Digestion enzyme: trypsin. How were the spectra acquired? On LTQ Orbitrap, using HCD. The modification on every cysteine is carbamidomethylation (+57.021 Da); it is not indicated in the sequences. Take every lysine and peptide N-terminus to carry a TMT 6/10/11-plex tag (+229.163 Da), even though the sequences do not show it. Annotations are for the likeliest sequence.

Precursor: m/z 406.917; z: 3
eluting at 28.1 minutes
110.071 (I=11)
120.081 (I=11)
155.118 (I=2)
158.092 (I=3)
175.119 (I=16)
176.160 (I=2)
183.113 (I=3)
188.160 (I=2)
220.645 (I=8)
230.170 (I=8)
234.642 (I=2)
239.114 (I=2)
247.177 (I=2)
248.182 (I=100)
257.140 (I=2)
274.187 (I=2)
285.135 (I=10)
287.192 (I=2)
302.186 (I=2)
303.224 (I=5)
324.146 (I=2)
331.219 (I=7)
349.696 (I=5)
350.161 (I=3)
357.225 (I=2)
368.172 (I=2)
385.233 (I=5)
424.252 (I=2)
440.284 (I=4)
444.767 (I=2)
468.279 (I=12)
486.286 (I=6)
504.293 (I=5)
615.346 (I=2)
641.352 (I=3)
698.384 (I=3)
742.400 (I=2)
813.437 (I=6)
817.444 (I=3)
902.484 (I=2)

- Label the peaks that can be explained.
  y1 175.119 | b1 331.219 | b2 468.279 | b2++ 234.642 | b6++ 444.767 | y1-NH3 158.092 | a1 303.224 | a2 440.284 | Imm-H 110.071 | intact tag 230.170

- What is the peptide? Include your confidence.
  THLVAHRR, very high

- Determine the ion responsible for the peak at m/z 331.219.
  m/z 331.219 is assigned as b1, that is, the first residue (T), charge 1+.

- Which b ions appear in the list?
  b1, b2 and b6.

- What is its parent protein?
  Zinc finger protein 27 (Zfp27, P10077, Mus musculus), residues 330 to 337.